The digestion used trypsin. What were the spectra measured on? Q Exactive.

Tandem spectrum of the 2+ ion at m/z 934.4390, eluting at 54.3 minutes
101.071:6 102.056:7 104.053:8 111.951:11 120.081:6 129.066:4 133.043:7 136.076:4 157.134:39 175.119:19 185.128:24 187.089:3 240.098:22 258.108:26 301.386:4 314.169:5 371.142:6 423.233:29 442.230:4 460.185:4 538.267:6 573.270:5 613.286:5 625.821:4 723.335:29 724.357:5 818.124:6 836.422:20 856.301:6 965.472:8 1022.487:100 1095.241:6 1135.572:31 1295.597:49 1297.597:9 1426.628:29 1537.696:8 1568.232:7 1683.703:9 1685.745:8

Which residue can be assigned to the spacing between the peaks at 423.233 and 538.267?
The interval measures 115.034 and matches aspartate (D), residue mass 115.027.

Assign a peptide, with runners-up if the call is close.
1. AIEQMC(+57.02)IGEIGQDTFR, probability 99%

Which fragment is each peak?
101.07 -> Imm-Q; 102.06 -> Imm-E; 104.05 -> Imm-M; 120.08 -> Imm-F; 133.04 -> Imm-C(cam); 157.13 -> a2; 175.12 -> y1; 185.13 -> b2; 240.10 -> int EQ-H2O; 258.11 -> int EQ; 314.17 -> b3; 423.23 -> y3; 442.23 -> b4; 460.19 -> int C(+57.02)IGE; 538.27 -> y4; 573.27 -> b5; 723.34 -> y6; 836.42 -> y7; 965.47 -> y8; 1022.49 -> y9; 1135.57 -> y10; 1295.60 -> y11; 1426.63 -> y12; 1537.70 -> y13-NH3

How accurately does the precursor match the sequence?
The m/z calculates to 934.4375, so the error is +1.6 ppm.

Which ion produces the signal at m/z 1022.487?
The peak at m/z 1022.487 is y9: the last 9 residues (GEIGQDTFR), charge 1+.

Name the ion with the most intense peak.
m/z: 1022.487 | Ion: y9 | Description: the last 9 residues (GEIGQDTFR), charge 1+